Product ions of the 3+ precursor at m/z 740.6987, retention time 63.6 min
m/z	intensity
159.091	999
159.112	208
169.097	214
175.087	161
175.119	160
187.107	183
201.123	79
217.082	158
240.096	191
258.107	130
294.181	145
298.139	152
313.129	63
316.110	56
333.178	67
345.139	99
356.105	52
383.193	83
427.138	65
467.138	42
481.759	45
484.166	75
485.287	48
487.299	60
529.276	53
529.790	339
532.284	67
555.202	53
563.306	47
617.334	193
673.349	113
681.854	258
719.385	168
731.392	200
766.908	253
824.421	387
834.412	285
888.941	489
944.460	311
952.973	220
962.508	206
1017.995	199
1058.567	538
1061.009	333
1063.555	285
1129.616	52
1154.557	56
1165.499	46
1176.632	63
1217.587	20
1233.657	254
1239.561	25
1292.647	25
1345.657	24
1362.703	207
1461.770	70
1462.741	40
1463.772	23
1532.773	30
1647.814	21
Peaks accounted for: 159.112 (a2); 169.097 (b2-H2O); 175.119 (y1); 187.107 (b2); 217.082 (int. SE); 240.096 (int. EQ-H2O); 258.107 (int. EQ); 298.139 (b3-H2O); 345.139 (int. SEQ); 481.759 (y8 2+); 487.299 (y4); 532.284 (y9 2+); 617.334 (y11 2+); 681.854 (y12 2+); 719.385 (y6); 731.392 (y13 2+); 766.908 (y14 2+); 824.421 (y15 2+); 834.412 (y7); 888.941 (y16 2+); 944.460 (y17-NH3 2+); 952.973 (y17 2+); 962.508 (y8); 1061.009 (y19 2+); 1063.555 (y9); 1176.632 (y10); 1233.657 (y11); 1362.703 (y12); 1461.770 (y13)
Peptide matches:
- VSEQEDAVEGLTKDTMQLAR	99%
Modifications: none
Calculated monoisotopic mass: 2219.0740 Da
Error: +0.1 ppm
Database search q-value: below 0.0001
From protein: LINE-1 type transposase domain-containing protein 1 (L1td1, Q587J6)
Observed mass: 2219.074 Da

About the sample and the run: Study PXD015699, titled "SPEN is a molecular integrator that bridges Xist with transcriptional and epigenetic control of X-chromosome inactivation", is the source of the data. Organism of origin: Mus musculus. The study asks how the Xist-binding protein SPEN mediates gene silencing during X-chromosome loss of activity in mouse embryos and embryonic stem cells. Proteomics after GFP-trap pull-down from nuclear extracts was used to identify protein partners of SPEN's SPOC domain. The sample: material: nuclear extract; extract: GFP-trap immunoprecipitate. The digest was prepared with trypsin. Spectra were acquired by HCD fragmentation; the instrument was Q Exactive HF-X.